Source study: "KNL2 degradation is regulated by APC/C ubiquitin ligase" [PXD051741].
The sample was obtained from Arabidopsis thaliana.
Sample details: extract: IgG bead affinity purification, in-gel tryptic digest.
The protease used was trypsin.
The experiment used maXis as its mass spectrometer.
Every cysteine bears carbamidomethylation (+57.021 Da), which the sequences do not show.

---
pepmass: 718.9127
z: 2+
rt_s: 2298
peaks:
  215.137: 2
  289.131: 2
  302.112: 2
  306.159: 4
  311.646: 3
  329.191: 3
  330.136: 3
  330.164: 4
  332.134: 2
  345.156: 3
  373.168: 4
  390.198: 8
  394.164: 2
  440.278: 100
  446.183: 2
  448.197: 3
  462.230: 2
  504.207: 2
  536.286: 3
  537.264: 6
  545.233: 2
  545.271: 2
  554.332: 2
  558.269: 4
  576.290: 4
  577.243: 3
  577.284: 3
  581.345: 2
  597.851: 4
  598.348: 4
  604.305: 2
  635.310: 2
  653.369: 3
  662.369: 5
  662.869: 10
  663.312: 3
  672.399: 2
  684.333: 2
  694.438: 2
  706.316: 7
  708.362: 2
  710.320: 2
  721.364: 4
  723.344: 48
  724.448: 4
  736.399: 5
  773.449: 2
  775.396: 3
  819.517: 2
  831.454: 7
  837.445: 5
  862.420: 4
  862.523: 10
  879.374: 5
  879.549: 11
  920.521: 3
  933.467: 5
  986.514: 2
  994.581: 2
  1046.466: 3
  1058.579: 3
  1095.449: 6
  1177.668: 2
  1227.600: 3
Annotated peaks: 329.191 is y(3), 879.549 is y(8), 440.278 is y(8)^2, 994.581 is y(9), 554.332 is y(10)^2, 597.851 is y(11)^2, 662.369 is y(12)^2, 330.164 is b(3), 558.269 is b(5), 581.345 is y(5)-17, 694.438 is y(6)-17, 862.523 is y(8)-17, 1177.668 is y(11)-17, 653.369 is y(12)-18^2, 215.137 is a(2), 598.348 is y(11)^2 iso1
Potential peptides: {"IESLDPALLRPGR": "high"}
Molecular formula: C63H109N19O19 | Monoisotopic mass: 1435.8147 Da | Share of listed intensity explained: 43% | Backbone bonds with an ion: 6 of 12 | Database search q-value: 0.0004 | Order not fixed by the main ion series: P6-R10, P11-R13